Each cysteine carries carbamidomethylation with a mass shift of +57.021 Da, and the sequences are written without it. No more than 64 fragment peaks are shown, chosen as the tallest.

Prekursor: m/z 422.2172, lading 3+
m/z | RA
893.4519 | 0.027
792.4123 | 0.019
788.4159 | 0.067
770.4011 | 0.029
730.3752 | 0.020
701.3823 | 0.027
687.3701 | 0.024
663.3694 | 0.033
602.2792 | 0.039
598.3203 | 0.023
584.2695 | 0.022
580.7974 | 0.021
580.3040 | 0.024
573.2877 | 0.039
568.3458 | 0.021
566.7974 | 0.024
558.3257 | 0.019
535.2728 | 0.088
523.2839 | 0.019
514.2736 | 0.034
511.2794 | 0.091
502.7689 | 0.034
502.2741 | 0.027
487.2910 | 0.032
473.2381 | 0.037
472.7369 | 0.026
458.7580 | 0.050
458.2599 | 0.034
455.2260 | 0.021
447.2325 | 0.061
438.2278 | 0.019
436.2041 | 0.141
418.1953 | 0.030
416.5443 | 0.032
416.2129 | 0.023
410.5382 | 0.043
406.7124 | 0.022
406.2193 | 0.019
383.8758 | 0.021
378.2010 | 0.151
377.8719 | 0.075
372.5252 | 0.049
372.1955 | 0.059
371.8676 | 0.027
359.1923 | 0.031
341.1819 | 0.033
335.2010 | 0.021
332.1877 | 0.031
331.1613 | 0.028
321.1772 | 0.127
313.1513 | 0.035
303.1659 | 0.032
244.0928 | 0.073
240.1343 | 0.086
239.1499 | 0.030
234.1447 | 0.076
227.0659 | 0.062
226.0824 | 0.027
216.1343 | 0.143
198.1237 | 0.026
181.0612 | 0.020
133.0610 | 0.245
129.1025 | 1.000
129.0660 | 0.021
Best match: DQKTEKVDSKS (very high)
Mods: none
Formula: C51H89N15O22
Theoretical neutral mass: 1263.6307 Da
Intensity explained: 43%
Bonds covered: 10 of 10
Precursor neutral mass: 1263.630 Da
Residues the ladder does not order: none
Peak annotations: y2-H2O (216.1343), b2-H2O (226.0824), b2-NH3 (227.0659), y2 (234.1447), b2 (244.0928), y3-H2O (303.1659), int. DSK-H2O (313.1513), y3 (321.1772), int. DSK (331.1613), y6^2 (332.1877), int. KTE-H2O (341.1819), int. KTE (359.1923), y10^3 (383.8758), b7-H2O^2 (406.2193), b7-NH3^2 (406.7124), prec-H2O^3 (416.2129), prec-NH3^3 (416.5443), y4-H2O (418.1953), y4 (436.2041), y8-H2O^2 (438.2278), y8^2 (447.2325), b4-H2O (455.2260), int. TEKV (458.2599), b8^2 (472.7369), b4 (473.2381), int. KTEK (487.2910), y9-H2O^2 (502.2741), y9-NH3^2 (502.7689), y9^2 (511.2794), y5 (535.2728), y10-NH3^2 (566.7974), b10^2 (580.3040), b5-H2O (584.2695), b5 (602.2792), y6 (663.3694), b6 (730.3752), y7 (792.4123), y8 (893.4519)

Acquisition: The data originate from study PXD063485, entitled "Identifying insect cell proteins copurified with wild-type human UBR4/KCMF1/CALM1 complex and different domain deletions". The sample was sourced from Trichoplusia ni. Recorded for this sample: strain: High Five cells; material: purified recombinant human UBR4/KCMF1/CALM1 complex with copurified insect proteins; extract: HisTrap affinity and size-exclusion purification. Cleavage enzyme: Asp-N. MS2 spectra: HCD, acquired on Orbitrap Exploris 480.